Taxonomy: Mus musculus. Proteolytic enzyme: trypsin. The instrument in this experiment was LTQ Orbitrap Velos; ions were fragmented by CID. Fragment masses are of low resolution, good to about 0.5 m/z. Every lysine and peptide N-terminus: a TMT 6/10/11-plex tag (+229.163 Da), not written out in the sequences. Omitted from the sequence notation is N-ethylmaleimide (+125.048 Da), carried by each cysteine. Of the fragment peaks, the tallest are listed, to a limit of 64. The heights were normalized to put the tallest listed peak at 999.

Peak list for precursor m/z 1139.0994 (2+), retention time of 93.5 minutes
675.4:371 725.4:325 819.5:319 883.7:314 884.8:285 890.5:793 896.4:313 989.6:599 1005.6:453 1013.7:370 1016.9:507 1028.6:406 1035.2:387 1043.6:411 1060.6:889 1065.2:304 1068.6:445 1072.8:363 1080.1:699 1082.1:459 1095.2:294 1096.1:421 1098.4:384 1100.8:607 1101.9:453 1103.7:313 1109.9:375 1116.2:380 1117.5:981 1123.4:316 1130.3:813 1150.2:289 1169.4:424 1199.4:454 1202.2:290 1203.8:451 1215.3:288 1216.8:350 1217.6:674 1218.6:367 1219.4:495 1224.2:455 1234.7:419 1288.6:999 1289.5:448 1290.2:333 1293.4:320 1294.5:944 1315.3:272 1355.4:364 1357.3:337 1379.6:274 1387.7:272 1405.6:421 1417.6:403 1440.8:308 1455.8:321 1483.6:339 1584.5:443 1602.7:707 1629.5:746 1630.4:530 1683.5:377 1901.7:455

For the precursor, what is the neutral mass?
M = (m/z − 1.00728) × 2 = 2276.184 Da.

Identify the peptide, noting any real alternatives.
{"FGLQGSAVASSFGNMMSK": "very high"}

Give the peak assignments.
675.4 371 b4
725.4 325 y4
819.5 319 b6
883.7 314 unknown
884.8 285 unknown
890.5 793 b7
896.4 313 y6
989.6 599 b8
1005.6 453 unknown
1013.7 370 unknown
1016.9 507 unknown
1028.6 406 unknown
1035.2 387 unknown
1043.6 411 y7
1060.6 889 b9
1065.2 304 unknown
1068.6 445 unknown
1072.8 363 unknown
1080.1 699 unknown
1082.1 459 unknown
1095.2 294 unknown
1096.1 421 unknown
1098.4 384 unknown
1100.8 607 unknown
1101.9 453 unknown
1103.7 313 unknown
1109.9 375 unknown
1116.2 380 unknown
1117.5 981 unknown
1123.4 316 unknown
1130.3 813 precursor-H2O++
1150.2 289 unknown
1169.4 424 unknown
1199.4 454 unknown
1202.2 290 unknown
1203.8 451 unknown
1215.3 288 unknown
1216.8 350 unknown
1217.6 674 y9
1218.6 367 y9 iso1
1219.4 495 unknown
1224.2 455 unknown
1234.7 419 b11
1288.6 999 y10
1289.5 448 y10 iso1
1290.2 333 unknown
1293.4 320 unknown
1294.5 944 unknown
1315.3 272 unknown
1355.4 364 unknown
1357.3 337 unknown
1379.6 274 unknown
1387.7 272 y11
1405.6 421 unknown
1417.6 403 unknown
1440.8 308 unknown
1455.8 321 unknown
1483.6 339 unknown
1584.5 443 unknown
1602.7 707 y14
1629.5 746 unknown
1630.4 530 unknown
1683.5 377 unknown
1901.7 455 unknown